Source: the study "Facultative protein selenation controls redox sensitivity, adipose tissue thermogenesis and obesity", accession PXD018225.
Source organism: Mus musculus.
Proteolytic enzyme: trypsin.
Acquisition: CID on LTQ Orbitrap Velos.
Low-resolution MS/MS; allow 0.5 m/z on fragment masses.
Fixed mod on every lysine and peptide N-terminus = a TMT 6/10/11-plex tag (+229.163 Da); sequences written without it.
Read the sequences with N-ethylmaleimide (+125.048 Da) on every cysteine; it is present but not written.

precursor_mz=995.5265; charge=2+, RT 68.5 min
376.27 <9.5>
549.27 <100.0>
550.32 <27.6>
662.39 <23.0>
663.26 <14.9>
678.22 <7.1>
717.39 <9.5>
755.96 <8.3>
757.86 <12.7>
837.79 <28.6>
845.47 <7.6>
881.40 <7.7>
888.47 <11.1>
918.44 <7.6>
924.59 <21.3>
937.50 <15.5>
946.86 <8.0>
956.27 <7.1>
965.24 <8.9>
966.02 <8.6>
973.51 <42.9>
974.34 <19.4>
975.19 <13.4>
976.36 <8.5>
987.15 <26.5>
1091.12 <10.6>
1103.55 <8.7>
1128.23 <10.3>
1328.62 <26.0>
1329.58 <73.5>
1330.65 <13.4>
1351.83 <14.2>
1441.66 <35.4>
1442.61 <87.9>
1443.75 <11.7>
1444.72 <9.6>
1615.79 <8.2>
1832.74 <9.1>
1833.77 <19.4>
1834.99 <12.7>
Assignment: GFDLPEQEQCLK
Certainty: 99%
Alternatives: none close
PTMs: only the fixed ones | Molecular formula: C83[13C]8H142N18[15N]2O27S | Explained intensity: 31% | Cleavages seen: 6 of 11 | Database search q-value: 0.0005 | Protein match: Interferon gamma inducible protein 47 (Ifi47, Q99M59) | Protein positions: 308-319 | Protein's organism: Mus musculus | Observed mass: 1989.038 Da
Identified fragments: 376.27 y1, 549.27 b3, 550.32 b3 isotope, 662.39 b4, 717.39 y3, 845.47 y4, 888.47 b6, 1328.62 y8, 1441.66 y9